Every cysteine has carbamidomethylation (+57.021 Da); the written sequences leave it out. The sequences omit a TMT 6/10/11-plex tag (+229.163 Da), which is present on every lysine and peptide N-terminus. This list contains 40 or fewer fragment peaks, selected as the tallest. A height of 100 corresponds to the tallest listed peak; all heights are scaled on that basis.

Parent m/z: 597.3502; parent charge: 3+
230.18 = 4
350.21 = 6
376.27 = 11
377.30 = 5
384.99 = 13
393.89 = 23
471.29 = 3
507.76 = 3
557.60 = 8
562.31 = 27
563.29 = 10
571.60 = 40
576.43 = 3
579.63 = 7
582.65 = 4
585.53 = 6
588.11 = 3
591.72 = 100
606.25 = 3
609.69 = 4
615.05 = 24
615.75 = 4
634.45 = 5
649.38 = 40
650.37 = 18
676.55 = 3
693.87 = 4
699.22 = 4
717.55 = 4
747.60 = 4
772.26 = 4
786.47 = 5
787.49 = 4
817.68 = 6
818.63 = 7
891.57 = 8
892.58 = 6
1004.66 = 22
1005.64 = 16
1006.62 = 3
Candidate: QIYLSGLHSWK
Reliability: 0.99
Elemental formula: C79[13C]8H134N18[15N]2O20
Bonds covered: 8 of 10
Order not fixed by the main ion series: Q1-I2, S5-G6
Peak identities: 376.27 = y1; 562.31 = y2; 649.38 = y3; 786.47 = y4; 393.89 = y4++; 471.29 = b2; 634.45 = b3; 747.60 = b4; 891.57 = b6; 1004.66 = b7; 571.60 = b8++; 615.05 = b9++; 591.72 = precursor-H2O+++; 563.29 = y2 13C; 650.37 = y3 13C; 1005.64 = b7 13C

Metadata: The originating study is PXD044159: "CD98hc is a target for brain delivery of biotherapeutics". The sample originates from Homo sapiens. Proteolysis was carried out with trypsin. Measured on Orbitrap Fusion (CID). MS2 resolution: low (0.5 m/z tolerance).